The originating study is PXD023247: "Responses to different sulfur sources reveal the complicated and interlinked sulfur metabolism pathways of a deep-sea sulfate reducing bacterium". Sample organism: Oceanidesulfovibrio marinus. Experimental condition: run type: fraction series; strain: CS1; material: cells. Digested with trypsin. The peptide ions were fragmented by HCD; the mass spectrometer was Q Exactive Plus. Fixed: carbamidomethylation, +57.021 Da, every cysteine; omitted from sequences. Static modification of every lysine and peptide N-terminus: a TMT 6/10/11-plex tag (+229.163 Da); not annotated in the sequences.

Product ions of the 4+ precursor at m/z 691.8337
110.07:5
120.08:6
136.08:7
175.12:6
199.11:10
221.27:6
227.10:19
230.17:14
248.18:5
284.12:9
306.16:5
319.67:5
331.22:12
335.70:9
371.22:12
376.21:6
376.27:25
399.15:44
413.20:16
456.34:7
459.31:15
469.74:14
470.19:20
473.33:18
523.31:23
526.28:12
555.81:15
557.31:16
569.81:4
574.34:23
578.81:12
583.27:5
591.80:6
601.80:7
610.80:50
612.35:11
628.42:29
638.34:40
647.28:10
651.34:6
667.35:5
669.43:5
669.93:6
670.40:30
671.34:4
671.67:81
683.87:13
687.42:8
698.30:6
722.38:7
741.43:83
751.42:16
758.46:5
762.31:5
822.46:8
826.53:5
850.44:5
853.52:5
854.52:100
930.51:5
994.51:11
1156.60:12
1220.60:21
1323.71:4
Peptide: EHDVDILMVGGGMGNCGAAFETVR (high, 90%)
Mods: only the fixed ones
Molecular formula: C113[13C]4H187N32[15N]O38S3
Mass error: +2.7 ppm
Share of listed intensity explained: 11%
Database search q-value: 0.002
Source protein: Adenylyl-sulfate reductase subunit alpha (DQK91_00230, A0A6P1ZPA3)
Taxon: Oceanidesulfovibrio marinus
Measured neutral mass: 2763.306 Da
Residues the ladder does not order: E1-D5, V9-C16, G17-A18, F20-V23
Peak identities: 175.12 [y1], 651.34 [y5], 722.38 [y6], 850.44 [y8], 413.20 [b5^2], 469.74 [b6^2], 526.28 [b7^2], 591.80 [b8^2], 331.22 [a1], 110.07 [immonium H], 120.08 [immonium F], 230.17 [tag ion]